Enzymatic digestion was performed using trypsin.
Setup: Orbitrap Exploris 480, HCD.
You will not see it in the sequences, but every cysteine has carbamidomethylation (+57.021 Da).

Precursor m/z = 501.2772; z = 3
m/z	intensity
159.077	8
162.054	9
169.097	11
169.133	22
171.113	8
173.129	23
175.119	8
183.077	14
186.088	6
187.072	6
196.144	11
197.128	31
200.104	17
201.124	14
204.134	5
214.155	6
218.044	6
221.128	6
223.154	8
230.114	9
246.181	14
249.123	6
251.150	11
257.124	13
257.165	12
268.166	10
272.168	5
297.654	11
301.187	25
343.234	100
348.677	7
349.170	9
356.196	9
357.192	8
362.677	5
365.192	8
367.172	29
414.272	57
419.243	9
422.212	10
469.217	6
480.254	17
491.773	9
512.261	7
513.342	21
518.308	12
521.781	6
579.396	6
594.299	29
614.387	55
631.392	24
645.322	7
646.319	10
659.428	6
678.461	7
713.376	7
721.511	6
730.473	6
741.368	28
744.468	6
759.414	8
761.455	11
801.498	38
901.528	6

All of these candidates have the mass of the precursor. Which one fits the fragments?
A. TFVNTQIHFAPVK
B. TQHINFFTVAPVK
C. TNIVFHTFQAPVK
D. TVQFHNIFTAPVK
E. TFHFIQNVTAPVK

B, namely TQHINFFTVAPVK. Matching b and y ions: 4 for A, 12 for B, 3 for C, 4 for D and 5 for E.

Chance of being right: 99%
Ion assignments: 169.097 is AP internal, 169.133 is PV-CO internal, 171.113 is VA internal, 173.129 is TV-CO internal, 197.128 is PV internal, 201.124 is TV internal, 221.128 is FT-CO internal, 223.154 is HI-CO internal, 230.114 is b2+, 246.181 is y2+, 249.123 is FT internal, 251.150 is HI internal, 268.166 is VAP internal, 297.654 is b5++, 343.234 is y3+, 362.677 is b6-NH3++, 365.192 is HIN internal, 367.172 is b3+, 414.272 is y4+, 480.254 is b4+, 512.261 is HINF internal, 513.342 is y5+, 594.299 is b5+, 614.387 is y6+, 713.376 is a6+, 741.368 is b6+, 761.455 is y7+
Probable second peptide in the scan: AQGILVFPR/2 at m/z 500.80, with 175.119 is y1+, 200.104 is b2+, 257.124 is b3+, 419.243 is y3+, 518.308 is y4+, 631.392 is y5+, 801.498 is y7+